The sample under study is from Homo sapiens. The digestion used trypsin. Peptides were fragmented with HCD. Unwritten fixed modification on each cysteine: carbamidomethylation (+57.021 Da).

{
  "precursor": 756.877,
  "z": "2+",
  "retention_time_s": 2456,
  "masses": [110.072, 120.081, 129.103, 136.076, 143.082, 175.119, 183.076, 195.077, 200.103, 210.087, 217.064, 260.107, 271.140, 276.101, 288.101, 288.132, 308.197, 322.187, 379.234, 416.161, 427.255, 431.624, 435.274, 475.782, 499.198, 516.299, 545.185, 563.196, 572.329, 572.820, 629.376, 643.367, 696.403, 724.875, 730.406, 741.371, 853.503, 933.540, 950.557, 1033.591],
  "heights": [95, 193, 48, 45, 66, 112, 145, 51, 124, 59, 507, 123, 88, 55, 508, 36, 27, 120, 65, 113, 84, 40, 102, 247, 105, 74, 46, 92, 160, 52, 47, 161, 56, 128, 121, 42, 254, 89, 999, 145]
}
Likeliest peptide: CAAQ(deam)MPPLAHIFR
Confidence: 99%
Intensity explained: 51%
Cleavages seen: 7 of 12
From protein: Guanine deaminase (GDA, Q9Y2T3)
Location: 2-14
Species: Homo sapiens
Observed mass: 1511.739 Da
Ions assigned: 175.12 = y_1+ +R; 322.19 = y_2+ +F; 435.27 = y_3+ +I; 572.33 = y_4+ +H; 643.37 = y_5+ +A; 853.50 = y_7+ +PL; 427.26 = y_7++; 950.56 = y_8+ +P; 475.78 = y_8++; 563.20 = b_5+; 545.19 = b_5-H2O+; 143.08 = internal-AA; 308.20 = internal-PPL; 379.23 = internal-PPLA; 629.38 = internal-PPLAHI; 110.07 = imm. H; 120.08 = imm. F